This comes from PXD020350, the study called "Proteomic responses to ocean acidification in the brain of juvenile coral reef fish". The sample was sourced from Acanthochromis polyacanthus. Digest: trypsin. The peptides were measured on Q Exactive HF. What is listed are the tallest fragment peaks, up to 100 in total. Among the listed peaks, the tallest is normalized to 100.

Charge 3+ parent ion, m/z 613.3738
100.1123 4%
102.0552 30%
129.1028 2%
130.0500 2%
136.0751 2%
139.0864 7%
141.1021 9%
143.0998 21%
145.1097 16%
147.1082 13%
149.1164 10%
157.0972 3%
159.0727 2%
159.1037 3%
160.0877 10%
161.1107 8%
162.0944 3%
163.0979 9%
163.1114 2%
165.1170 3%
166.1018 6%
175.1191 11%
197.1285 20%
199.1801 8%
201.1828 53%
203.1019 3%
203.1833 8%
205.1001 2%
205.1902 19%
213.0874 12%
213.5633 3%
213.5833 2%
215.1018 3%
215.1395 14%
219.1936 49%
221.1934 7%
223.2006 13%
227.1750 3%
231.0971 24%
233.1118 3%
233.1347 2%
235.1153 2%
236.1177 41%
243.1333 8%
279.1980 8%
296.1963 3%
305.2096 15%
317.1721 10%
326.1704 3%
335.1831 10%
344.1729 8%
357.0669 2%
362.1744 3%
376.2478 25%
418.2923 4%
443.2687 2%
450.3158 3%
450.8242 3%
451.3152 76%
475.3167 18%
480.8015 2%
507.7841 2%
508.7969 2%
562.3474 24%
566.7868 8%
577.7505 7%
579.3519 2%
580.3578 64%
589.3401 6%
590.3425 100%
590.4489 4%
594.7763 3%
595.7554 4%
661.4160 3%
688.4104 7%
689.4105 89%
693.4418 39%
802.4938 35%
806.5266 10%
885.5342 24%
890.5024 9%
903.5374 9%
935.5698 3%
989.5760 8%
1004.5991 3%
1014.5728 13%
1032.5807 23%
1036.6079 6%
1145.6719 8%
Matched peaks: 102.0552 [immonium E], 197.1285 [int IT-H2O], 199.1801 [int LL-CO], 203.1019 [int TE-CO], 213.0874 [int TE-H2O], 215.1018 [int VD], 215.1395 [int IT], 227.1750 [int LL], 231.0971 [int TE], 243.1333 [int EL], 305.2096 [whole tag], 376.2478 [b_1], 451.3152 [y_1], 475.3167 [b_2], 562.3474 [a_3], 580.3578 [y_2], 590.3425 [b_3], 661.4160 [a_4], 689.4105 [b_4], 693.4418 [y_3], 802.4938 [b_5], 806.5266 [y_4], 885.5342 [b_6-H2O], 903.5374 [b_6], 935.5698 [y_5], 1014.5728 [b_7-H2O], 1032.5807 [b_7], 1036.6079 [y_6], 1145.6719 [b_8]
Likeliest peptide: (itraq8)-AVDVITELLEK(itraq8)
Certainty: near certain
Modified residues: an iTRAQ 8-plex tag on the N-terminus and an iTRAQ 8-plex tag on K11
Precursor error: -1.4 ppm
Share of listed intensity explained: 60%
Bond coverage: 10 of 10
From protein: Secernin 3 (A0A3Q1F5J8)
Order taken from the database: none